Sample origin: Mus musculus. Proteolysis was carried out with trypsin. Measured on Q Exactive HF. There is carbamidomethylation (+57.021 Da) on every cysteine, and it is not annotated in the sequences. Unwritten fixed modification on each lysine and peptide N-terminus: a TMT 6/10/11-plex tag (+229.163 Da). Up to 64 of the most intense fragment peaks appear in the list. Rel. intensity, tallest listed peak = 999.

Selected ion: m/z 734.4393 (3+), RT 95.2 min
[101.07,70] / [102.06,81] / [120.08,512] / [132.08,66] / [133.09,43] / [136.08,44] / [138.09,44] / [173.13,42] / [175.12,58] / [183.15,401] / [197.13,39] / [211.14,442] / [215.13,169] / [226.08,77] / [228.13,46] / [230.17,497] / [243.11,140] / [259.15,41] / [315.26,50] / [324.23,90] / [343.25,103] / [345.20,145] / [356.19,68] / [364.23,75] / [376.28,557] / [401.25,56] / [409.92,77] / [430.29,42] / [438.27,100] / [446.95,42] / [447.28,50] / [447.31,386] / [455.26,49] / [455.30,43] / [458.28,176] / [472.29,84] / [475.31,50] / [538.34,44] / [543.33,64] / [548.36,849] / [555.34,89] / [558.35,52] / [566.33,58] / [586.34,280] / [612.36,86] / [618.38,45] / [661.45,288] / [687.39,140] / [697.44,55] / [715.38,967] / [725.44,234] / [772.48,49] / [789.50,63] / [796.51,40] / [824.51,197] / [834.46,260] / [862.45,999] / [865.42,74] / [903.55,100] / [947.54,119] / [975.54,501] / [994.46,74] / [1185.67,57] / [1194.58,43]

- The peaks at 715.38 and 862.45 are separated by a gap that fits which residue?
  The spacing comes out at 147.07. That corresponds to phenylalanine (F), residue mass 147.07.

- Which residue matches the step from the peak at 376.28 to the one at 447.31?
  Delta = 71.03; match: alanine (A) (residue mass 71.04).

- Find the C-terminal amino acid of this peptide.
  Lysine, i.e. K.

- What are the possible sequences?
    DLQEFIPLINQITAK	0.99

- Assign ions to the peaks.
  Imm-Q (101.07), Imm-E (102.06), Imm-F (120.08), internal-IP-CO (183.15), internal-IP (211.14), internal-IN (228.13), tag ion (230.17), internal-NQ (243.11), internal-IPL (324.23), b1 (345.20), internal-INQ (356.19), y1 (376.28), a2 (430.29), internal-PLIN (438.27), y2 (447.31), b2 (458.28), y3 (548.36), a3 (558.35), internal-PLINQ (566.33), b3 (586.34), y4 (661.45), a4 (687.39), b4 (715.38), y5-NH3 (772.48), y5 (789.50), a5 (834.46), b5 (862.45), y6 (903.55), a6 (947.54), b6 (975.54), b8 (1185.67)

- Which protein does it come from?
  Exportin-T (Xpot, Q9CRT8), residues 739 to 753.

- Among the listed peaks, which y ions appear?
  y1, y2, y3, y4, y5 and y6.

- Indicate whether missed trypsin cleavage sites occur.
  There are none.

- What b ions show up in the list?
  b1, b2, b3, b4, b5, b6 and b8.